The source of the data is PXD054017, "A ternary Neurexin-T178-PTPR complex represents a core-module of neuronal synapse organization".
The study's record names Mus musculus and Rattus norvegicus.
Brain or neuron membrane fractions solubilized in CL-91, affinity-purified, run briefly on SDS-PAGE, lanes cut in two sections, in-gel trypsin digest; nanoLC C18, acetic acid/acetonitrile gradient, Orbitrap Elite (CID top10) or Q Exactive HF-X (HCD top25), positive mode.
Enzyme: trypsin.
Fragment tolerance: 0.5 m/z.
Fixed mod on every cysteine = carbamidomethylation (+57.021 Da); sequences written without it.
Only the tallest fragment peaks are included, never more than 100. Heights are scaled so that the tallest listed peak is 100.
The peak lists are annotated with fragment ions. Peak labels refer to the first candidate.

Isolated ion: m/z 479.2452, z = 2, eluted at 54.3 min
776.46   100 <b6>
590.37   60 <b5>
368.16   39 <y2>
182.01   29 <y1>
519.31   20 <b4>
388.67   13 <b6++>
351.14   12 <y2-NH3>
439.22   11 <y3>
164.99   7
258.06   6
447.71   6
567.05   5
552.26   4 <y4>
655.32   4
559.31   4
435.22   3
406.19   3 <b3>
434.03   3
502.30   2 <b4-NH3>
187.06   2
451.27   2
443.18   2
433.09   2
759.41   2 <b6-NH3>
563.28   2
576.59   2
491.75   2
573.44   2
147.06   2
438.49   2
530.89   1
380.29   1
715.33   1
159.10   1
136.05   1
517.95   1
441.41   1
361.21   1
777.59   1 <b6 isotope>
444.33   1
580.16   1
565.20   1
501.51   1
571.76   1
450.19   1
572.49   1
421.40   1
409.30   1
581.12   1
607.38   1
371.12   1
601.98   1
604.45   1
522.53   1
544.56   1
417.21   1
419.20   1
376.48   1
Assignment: KNYLAWY, confident
Calculated mass: 956.4756 Da
Precursor mass error: +0.3 ppm
Matched intensity: 77%
Bonds covered: 4 of 6
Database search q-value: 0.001
Measured neutral mass: 956.476 Da
Peptide ends: one end was not made by the enzyme
Order taken from the database: K1-Y3